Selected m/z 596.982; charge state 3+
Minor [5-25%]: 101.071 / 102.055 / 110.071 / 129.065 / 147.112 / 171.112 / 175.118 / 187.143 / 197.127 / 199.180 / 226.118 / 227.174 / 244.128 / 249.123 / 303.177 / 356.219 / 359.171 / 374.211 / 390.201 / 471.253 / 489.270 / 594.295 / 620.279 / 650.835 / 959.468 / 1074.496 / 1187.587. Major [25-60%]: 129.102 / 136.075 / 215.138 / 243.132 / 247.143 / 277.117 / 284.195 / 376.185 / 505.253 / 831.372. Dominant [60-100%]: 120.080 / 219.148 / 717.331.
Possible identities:
#1 VFEIILDKNPDMAAGR, 99%
PTMs: none; Chemical formula: C79H129N21O24S; Cleavages seen: 13 of 15; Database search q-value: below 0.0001; Protein match: Eukaryotic translation initiation factor 2 subunit 2 (eIF2beta, P41375); Precursor neutral mass: 1787.924 Da; Residues whose order the peaks leave open: V1-F2, A14-G15
Peak annotations: 175.118 -> y(1), 303.177 -> y(3), 374.211 -> y(4), 505.253 -> y(5), 620.279 -> y(6), 717.331 -> y(7), 359.171 -> y(7)^2+, 831.372 -> y(8), 959.468 -> y(9), 1074.496 -> y(10), 1187.587 -> y(11), 594.295 -> y(11)^2+, 650.835 -> y(12)^2+, 247.143 -> b(2), 376.185 -> b(3), 489.270 -> b(4), 219.148 -> a(2), 101.071 -> internal AG-CO, 129.065 -> internal AG, 199.180 -> internal II-CO, 215.138 -> internal EI-CO, 227.174 -> internal II, 243.132 -> internal EI, 244.128 -> internal DK, 249.123 -> internal FE-CO, 277.117 -> internal FE, 356.219 -> internal EII, 390.201 -> internal FEI, 471.253 -> internal LDKN, 102.055 -> imm E, 120.080 -> imm F

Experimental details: The biological material was derived from Drosophila melanogaster. Cleaved with trypsin. Measured on Q Exactive (HCD).